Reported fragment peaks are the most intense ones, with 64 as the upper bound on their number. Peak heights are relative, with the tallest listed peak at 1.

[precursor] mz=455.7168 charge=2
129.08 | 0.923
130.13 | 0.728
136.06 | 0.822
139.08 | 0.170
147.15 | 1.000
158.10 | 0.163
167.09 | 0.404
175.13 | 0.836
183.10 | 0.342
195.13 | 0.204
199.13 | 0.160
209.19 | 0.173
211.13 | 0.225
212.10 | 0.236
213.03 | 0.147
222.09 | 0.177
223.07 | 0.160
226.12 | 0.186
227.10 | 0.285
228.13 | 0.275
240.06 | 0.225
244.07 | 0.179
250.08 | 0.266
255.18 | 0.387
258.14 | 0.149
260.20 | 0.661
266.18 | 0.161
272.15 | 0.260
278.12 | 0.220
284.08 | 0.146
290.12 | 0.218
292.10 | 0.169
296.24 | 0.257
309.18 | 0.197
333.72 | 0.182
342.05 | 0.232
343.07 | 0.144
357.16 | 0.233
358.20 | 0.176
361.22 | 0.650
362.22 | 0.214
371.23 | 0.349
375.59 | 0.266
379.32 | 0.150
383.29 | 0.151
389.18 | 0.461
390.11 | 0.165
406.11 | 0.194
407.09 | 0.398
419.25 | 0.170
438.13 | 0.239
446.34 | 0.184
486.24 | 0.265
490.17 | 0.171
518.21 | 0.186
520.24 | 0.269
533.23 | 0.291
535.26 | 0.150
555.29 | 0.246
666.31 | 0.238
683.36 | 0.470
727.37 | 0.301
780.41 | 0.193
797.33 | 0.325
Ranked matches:
1. IS[Phospho]GSPEIK [more likely than not, 65%]
2. ISGS[Phospho]PEIK [less likely, 35%]
Organism: Mus musculus; Observed mass: 909.419 Da
Peaks accounted for for the leading candidate: y1-H2O = 129.08, y1 = 147.15, b2-H3PO4 = 183.10, b3-H3PO4 = 240.06, y2 = 260.20, y3 = 389.18, y3 M+1 = 390.11, parent-H3PO4^2 = 407.09, y4 = 486.24, y5-H2O = 555.29, b7-H3PO4 = 666.31, y7 = 797.33

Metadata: In terms of species, the sample is from Mus musculus. Instrument for these spectra: Orbitrap Fusion Lumos. Fragment m/z values are accurate only to about 0.5.